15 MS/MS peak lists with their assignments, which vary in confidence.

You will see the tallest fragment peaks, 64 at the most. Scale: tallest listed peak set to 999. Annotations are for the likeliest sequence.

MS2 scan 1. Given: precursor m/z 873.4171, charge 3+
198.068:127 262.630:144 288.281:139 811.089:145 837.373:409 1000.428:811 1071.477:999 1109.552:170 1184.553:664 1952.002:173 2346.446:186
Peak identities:
y7 837.373
y8 +Y 1000.428
y9 +A 1071.477
y10 +I 1184.553
Proposed peptide: TSSYATGPANLGNSLIAYFNENDAK - possible, 60%

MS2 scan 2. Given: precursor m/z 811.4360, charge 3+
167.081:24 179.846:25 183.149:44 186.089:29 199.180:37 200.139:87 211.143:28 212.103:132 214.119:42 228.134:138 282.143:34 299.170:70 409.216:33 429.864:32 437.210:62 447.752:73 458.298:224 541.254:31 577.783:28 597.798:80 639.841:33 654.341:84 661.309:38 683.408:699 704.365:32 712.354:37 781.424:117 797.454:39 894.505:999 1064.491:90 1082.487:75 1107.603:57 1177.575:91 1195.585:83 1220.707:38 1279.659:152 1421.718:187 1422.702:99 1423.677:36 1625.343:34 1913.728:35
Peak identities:
y4 458.298
y7 +PGA 683.408
y8 +N 797.454
y9 +P 894.505
y9^2 447.752
y11 +NV 1107.603
y12 +L 1220.707
b2 +QG 186.089
b3 +I 299.170
b3-17 282.143
b4-18 409.216
b10-17 1082.487
b10-18^2 541.254
b11-17 1195.585
b11-18^2 597.798
b12-18^2 654.341
b13-18 1421.718
b13-17 1422.702
internal-LN-28 200.139
internal-PN 212.103
internal-NV 214.119
internal-LN 228.134
Proposed peptide: QGIQDYHIGSILNVPNPGAPTLK - probable, 90%

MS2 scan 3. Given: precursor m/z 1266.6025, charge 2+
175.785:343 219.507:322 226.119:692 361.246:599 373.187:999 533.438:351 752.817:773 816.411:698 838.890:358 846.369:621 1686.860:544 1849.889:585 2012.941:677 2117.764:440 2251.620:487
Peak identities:
y3 +TIK 361.246
y6 +EYY 816.411
y15 1849.889
y16 +Y 2012.941
b3 +FPQ 373.187
b6 +FYY 846.369
internal-PQ 226.119
Proposed peptide: FPQFYYNDESNVLVEYYTIK - probable, 90%

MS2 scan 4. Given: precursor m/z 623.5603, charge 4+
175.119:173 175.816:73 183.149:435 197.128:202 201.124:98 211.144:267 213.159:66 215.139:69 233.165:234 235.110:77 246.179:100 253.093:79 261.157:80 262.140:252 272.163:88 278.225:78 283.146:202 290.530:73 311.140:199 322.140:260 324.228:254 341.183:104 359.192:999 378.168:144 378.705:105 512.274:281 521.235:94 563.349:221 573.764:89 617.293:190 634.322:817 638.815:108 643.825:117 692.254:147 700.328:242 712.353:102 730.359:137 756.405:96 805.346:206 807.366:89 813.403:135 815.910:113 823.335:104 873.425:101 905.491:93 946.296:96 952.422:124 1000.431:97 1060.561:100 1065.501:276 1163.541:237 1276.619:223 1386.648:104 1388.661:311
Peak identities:
y2 +DK 262.140
y3 +P 359.192
y6 +HFI 756.405
y6^2 378.705
y9 +EYD 1163.541
y10 +I 1276.619
y10^2 638.815
y11^2 +F 712.353
b4 521.235
b5 +L 634.322
y3-18 341.183
y9-17^2 573.764
b5-17 617.293
internal-ISA 272.163
internal-SAY 322.140
Proposed peptide: DKYNLISAYFIEYDHFIPDK - probable, 90%

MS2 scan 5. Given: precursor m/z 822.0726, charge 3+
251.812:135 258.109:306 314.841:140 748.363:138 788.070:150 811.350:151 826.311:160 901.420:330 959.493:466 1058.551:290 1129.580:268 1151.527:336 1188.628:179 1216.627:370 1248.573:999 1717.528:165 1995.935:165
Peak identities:
y7 901.420
y9 +SY 1151.527
y10 +P 1248.573
b3 +ADA 258.109
b9 959.493
b10 +V 1058.551
b11 +A 1129.580
b12 +S 1216.627
a12 1188.628
Proposed peptide: ADAAFDRVLVASPSYDEAYLYK - probable, 90%

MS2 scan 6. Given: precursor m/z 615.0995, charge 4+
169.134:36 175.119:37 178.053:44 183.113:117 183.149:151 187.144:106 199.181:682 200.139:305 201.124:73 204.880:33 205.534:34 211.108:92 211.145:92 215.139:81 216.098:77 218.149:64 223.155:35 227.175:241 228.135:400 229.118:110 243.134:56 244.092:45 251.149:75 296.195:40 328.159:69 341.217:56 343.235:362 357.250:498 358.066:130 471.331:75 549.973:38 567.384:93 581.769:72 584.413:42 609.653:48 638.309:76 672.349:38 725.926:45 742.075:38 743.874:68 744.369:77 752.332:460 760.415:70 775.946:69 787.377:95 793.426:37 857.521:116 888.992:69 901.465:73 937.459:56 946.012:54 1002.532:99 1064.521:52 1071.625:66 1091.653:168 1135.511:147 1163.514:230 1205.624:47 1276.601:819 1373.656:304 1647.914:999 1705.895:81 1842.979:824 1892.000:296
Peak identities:
y3 +PVK 343.235
y4 +K 471.331
y5 +I 584.413
y7 +SW 857.521
y9 +DV 1071.625
y13^2 775.946
y14 +P 1647.914
y14^3 549.973
y15^2 +E 888.992
y16^2 +N 946.012
y17^2 +L 1002.532
b2 +LI 227.175
b5 +LNL 567.384
a2 199.181
internal-ILN 341.217
Proposed peptide: LILNLNEPTSYKDVSWIKPVK - confident, 99%

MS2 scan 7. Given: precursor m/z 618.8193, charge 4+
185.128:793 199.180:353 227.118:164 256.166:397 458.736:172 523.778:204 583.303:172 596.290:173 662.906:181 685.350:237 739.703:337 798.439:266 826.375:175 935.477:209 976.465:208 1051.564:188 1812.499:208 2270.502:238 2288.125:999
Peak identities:
y5 685.350
y6 +I 798.439
y18^3 739.703
y19 +A 2288.125
b2 +AL 185.128
b3 +A 256.166
Proposed peptide: ALALYNDKQYASAQHIFEYVK - possible, 60%

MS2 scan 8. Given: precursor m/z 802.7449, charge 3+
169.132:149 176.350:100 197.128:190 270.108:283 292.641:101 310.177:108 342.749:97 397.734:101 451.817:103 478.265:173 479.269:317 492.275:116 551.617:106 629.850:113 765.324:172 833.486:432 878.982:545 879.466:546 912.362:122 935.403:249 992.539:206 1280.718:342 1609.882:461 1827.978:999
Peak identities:
y7 833.486
y11 1280.718
y15 1609.882
y16^2 +F 878.982
y17 +A 1827.978
b3-18 270.108
Proposed peptide: GTEYQAFGGSKPNHVTVLPFTR - possible, 60%

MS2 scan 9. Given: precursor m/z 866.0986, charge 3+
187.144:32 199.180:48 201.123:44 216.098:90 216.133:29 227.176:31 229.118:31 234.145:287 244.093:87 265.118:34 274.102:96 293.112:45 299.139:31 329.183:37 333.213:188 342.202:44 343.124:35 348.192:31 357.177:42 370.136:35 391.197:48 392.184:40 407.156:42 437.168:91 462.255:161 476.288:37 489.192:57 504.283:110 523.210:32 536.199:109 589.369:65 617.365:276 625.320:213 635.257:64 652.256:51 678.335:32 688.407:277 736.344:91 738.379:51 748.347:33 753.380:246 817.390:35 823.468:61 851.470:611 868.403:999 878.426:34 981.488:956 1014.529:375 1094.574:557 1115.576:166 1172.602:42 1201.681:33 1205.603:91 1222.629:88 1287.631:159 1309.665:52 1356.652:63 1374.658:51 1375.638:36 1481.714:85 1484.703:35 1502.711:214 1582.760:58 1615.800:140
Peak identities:
y2 +SK 234.145
y3 +V 333.213
y4 +E 462.255
y5 +Y 625.320
y6 +Q 753.380
y7 +D 868.403
y8 +I 981.488
y9 +L 1094.574
y10 +Q 1222.629
y11 +S 1309.665
y13 +GD 1481.714
y14 +T 1582.760
b3 +KFD 391.197
b4 +I 504.283
b5 +I 617.365
b6 +A 688.407
b7 +Y 851.470
b8 +Y 1014.529
b9 +T 1115.576
b10 +G 1172.602
b11 +D 1287.631
b12 +S 1374.658
b13 +Q 1502.711
b14 +L 1615.800
y2-18 216.133
y6-17 736.344
y10-17 1205.603
b12-18 1356.652
b13-18 1484.703
a4 476.288
a5 589.369
a7 823.468
internal-II-28 199.180
internal-DI-28 201.123
internal-SQ 216.098
internal-II 227.176
internal-DI 229.118
internal-DQ 244.093
internal-YT 265.118
internal-TGD 274.102
internal-YE 293.112
internal-SQL 329.183
internal-DII 342.202
internal-IAY 348.192
internal-IDQ 357.177
internal-YEV 392.184
internal-DQY 407.156
internal-YTGD 437.168
internal-DQYE 536.199
Proposed peptide: KFDIIAYYTGDSQLIDQYEVSK - confident, 99%

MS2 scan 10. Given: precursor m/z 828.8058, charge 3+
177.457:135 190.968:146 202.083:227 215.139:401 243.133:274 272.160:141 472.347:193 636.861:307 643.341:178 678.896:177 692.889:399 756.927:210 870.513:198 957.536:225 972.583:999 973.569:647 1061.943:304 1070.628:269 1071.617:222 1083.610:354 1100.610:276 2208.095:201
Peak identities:
y4 472.347
y9 972.583
y10 +Q 1100.610
b8 870.513
b9 +S 957.536
b10 +I 1070.628
b13^2 +SNL 692.889
b14^2 +Q 756.927
y10-17 1083.610
internal-SN 202.083
internal-EL-28 215.139
internal-EL 243.133
Proposed peptide: KKVGNTELSISNLQSADQVLLVK - probable, 90%

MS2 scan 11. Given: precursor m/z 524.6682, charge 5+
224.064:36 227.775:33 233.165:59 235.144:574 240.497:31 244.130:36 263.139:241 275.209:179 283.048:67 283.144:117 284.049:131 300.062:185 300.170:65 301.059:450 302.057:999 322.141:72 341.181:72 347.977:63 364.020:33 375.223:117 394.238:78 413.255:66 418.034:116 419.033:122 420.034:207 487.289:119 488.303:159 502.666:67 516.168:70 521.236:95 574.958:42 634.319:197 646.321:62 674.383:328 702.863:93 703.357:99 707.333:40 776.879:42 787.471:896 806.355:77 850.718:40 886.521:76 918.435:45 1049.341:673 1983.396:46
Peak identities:
y2 +KK 275.209
y4 +PD 487.289
y10^2 646.321
y11^2 +I 702.863
b2 +DK 244.130
b4 +YN 521.236
b5 +L 634.319
y4-18^2 235.144
Proposed peptide: DKYNLISAYFIEYDHFIPDKK - probable, 90%

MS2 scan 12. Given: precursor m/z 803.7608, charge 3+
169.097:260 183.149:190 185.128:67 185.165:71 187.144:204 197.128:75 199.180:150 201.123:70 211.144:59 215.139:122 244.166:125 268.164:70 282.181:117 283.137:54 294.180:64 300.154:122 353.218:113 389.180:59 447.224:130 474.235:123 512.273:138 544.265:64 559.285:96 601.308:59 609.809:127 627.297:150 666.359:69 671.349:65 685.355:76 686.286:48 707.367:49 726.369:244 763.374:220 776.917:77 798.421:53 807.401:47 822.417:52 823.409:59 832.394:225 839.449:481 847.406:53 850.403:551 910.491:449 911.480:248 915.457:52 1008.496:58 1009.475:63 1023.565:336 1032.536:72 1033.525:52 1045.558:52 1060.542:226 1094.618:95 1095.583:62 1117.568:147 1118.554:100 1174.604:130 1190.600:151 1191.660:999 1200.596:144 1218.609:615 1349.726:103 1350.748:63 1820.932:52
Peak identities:
y4 512.273
y5 +D 627.297
y6 +V 726.369
y7 +L 839.449
y8 +A 910.491
y9 +L 1023.565
y10 +A 1094.618
y11 +P 1191.660
y13 +GT 1349.726
b7 763.374
b8 +S 850.403
b9^2 +P 474.235
b10 +L 1060.542
b11 +G 1117.568
b11^2 559.285
b12 +T 1218.609
b12^2 609.809
y7-17 822.417
y13-18^2 666.359
y20-17^2 1033.525
b8-18 832.394
b12-18 1200.596
b16-18^2 776.917
internal-PA 169.097
internal-PL-28 183.149
internal-AL 185.128
internal-PL 211.144
internal-PLG 268.164
internal-PAL 282.181
internal-PALA 353.218
Proposed peptide: LRGGYSESPLGTPALALVDTYTK - confident, 99%

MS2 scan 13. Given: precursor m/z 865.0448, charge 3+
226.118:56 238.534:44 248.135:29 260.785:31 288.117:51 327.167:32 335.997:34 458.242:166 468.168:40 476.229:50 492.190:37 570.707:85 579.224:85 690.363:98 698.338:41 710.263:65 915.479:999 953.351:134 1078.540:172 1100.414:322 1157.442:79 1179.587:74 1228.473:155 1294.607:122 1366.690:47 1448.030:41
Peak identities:
y4 476.229
y6 +TL 690.363
y8 +PQ 915.479
y8^2 458.242
y9 +Y 1078.540
y10 +T 1179.587
y11 +D 1294.607
b5 710.263
b7 +EN 953.351
b8 +F 1100.414
b9 +G 1157.442
b9^2 579.224
b10 +A 1228.473
b7-18^2 468.168
b9-17^2 570.707
internal-PQ 226.118
internal-ADT 288.117
internal-PQT 327.167
internal-PQTLEE 698.338
Proposed peptide: HYFDM(+15.99)ENFGAADTYPQTLEEAK - confident, 98%

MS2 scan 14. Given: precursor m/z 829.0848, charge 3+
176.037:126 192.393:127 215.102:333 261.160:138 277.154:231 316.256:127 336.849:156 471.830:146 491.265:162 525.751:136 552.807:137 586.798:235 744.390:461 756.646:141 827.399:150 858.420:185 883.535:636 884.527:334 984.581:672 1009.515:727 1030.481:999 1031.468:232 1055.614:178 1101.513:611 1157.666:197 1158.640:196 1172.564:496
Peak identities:
y7 744.390
y8 +N 858.420
y10 +GD 1030.481
y11 +A 1101.513
b9 1009.515
b10 +Y 1172.564
b10^2 586.798
internal-YL 277.154
Proposed peptide: FGFEKGPFVYLVAGDNPEVNASK - probable, 90%

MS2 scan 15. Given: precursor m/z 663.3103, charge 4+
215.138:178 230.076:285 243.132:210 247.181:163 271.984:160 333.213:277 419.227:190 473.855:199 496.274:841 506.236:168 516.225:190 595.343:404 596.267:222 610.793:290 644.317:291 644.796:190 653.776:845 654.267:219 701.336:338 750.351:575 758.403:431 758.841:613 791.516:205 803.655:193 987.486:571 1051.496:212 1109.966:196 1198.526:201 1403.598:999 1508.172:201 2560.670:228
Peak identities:
y3 +SVK 333.213
y4 +Y 496.274
y5 +V 595.343
y6 +Y 758.403
y8 +ND 987.486
b10^2 644.317
b11^2 +N 701.336
b12^2 +D 758.841
b12^3 506.236
Proposed peptide: IPHTDRQEFYNDFNDYVYSVK - probable, 90%

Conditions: Material from Flavobacterium johnsoniae was analysed. Proteolytic enzyme: trypsin. Source instrument: Q Exactive Plus. Where isotope peaks gave a fragment's charge, it was converted to its singly charged m/z.